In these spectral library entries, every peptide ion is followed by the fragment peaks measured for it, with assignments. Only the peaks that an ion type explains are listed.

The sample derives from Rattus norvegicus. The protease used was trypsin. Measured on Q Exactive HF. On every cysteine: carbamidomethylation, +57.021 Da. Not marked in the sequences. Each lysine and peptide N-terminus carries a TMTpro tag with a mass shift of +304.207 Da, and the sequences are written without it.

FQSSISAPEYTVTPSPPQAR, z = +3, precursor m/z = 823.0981
    136.076   9.8 [immonium Y]
    175.119   7.4 [y1]
    199.108   7.1 [int(TP)]
    227.103   19.0 [int(PE)]
    305.215   5.5 [intact tag]
    390.167   7.6 [int(PEY)]
    452.284   6.8 [b1]
    551.294   7.3 [y5-NH3]
    568.321   18.0 [y5]
    580.342   10.8 [b2]
    649.364   5.2 [b3-H2O]
    655.354   5.9 [y6]
    667.375   10.0 [b3]
    736.396   15.9 [b4-H2O]
    752.405   100.0 [y7]
    849.480   7.8 [b5-H2O]
    853.454   49.9 [y8]
    867.491   16.5 [b5]
    936.512   23.1 [b6-H2O]
    952.522   18.3 [y9]
    954.523   27.0 [b6]
    1007.550   31.1 [b7-H2O]
    1025.561   37.6 [b7]
    1053.570   16.8 [y10]
    1216.635   9.9 [y11]
    1251.656   6.7 [b9]
    1442.729   20.1 [y13]
Certainty: 0.99

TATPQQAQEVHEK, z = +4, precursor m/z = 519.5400
    110.071   43.1 [immonium H]
    200.103   9.4 [int(QA)]
    226.119   27.4 [int(PQ)]
    305.215   14.5 [intact tag]
    311.135   8.9 [int(AQE-H2O)]
    329.146   8.1 [int(AQE)]
    354.178   10.2 [int(PQQ)]
    406.262   33.1 [b1]
    449.306   8.9 [a2]
    451.320   38.9 [y1]
    477.300   73.8 [b2]
    550.352   17.1 [a3]
    560.336   25.0 [b3-H2O]
    578.347   100.0 [b3]
    580.362   50.4 [y2]
    627.842   8.4 [y8-H2O^2+]
    717.422   89.0 [y3]
    816.490   24.9 [y4]
    945.533   15.0 [y5]
    1056.568   12.0 [y6-NH3]
    1073.592   10.3 [y6]
    1144.629   33.3 [y7]
    1255.663   27.0 [y8-NH3]
    1272.688   16.2 [y8]
    1383.722   33.4 [y9-NH3]
    1480.772   10.4 [y10-NH3]
    1497.799   19.6 [y10]
Certainty: 0.99